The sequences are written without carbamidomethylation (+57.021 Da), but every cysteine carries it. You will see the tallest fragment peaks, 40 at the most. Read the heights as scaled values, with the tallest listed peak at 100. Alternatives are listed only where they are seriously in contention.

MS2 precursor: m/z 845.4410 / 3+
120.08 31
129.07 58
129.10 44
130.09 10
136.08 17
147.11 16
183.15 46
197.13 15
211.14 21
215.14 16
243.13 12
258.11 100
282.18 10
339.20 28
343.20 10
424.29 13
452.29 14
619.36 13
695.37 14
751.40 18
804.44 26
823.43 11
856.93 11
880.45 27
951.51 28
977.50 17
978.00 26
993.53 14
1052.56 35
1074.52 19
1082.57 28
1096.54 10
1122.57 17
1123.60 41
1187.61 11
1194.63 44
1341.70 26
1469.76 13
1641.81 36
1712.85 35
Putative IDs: {"GAEIPIAGIAGDQFAATFGQACLKK": "firm, 99%"}
Elemental formula: C113H180N30O34S
Monoisotopic mass: 2533.2999 Da
Error: +0.5 ppm
Bonds covered: 15 of 24
Interpreted peaks: 120.08 Imm-F, 129.07 b2, 129.10 y1-H2O, 130.09 y1-NH3, 147.11 y1, 183.15 int IP-CO, 211.14 int IP, 215.14 int EI-CO, 243.13 int EI, 258.11 b3, 282.18 int PIA, 339.20 int PIAG, 452.29 int PIAGI, 619.36 y5, 804.44 y7, 856.93 y16^2, 951.51 y8, 977.50 y19^2, 978.00 y19^2 M+1, 1052.56 y9, 1082.57 y21^2, 1123.60 y10, 1194.63 y11, 1341.70 y12, 1469.76 y13, 1641.81 y15, 1712.85 y16

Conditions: This one is from Borreliella burgdorferi. Sample conditions: run type: fraction series; strain: B31-5A4; extract: total proteome, high pH reversed-phase fractionation; fraction: fraction 13.